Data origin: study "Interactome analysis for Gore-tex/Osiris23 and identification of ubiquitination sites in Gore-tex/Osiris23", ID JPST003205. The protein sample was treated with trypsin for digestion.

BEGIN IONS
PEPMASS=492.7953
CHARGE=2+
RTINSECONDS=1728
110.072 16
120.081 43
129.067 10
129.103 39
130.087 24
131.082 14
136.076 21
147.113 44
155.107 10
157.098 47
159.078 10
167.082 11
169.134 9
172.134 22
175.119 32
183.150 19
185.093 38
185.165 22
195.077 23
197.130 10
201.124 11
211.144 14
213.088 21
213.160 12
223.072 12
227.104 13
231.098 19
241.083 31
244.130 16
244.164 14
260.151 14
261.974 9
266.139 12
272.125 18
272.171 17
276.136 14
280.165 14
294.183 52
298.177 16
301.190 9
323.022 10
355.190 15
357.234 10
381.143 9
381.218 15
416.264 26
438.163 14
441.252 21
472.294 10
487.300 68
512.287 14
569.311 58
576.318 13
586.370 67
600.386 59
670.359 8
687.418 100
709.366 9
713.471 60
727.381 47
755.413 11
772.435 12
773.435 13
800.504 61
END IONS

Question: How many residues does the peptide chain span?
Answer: 10 residues in total.

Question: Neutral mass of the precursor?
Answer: Evaluating 2 × (m/z − 1.00728) gives 983.576 Da.

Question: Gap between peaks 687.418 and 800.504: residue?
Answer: The observed gap, 113.086, agrees with the residue mass of leucine or isoleucine (L/I), 113.084.

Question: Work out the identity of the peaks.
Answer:
y1 +R	175.119
y4 +AVA	416.264
y5 +A	487.300
y6 +V	586.370
y7 +T	687.418
y8 +L	800.504
b2 +SP	185.093
b3 +L	298.177
b2-H2O	167.082
b3-H2O	280.165
b4-H2O	381.218
a2	157.098

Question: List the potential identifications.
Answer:
1. SPLTVAAVAR, 0.99

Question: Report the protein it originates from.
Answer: Endoplasmic reticulum junction formation protein lunapark (Lnpk, Q7K2N0), residues 164 to 173.

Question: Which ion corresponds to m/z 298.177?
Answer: The peak at m/z 298.177 is the ion b3, which here means the first 3 residues (SPL), charge 1+.

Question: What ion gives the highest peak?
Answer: The ion y7 accounts for m/z 687.418: the last 7 residues (TVAAVAR), charge 1+.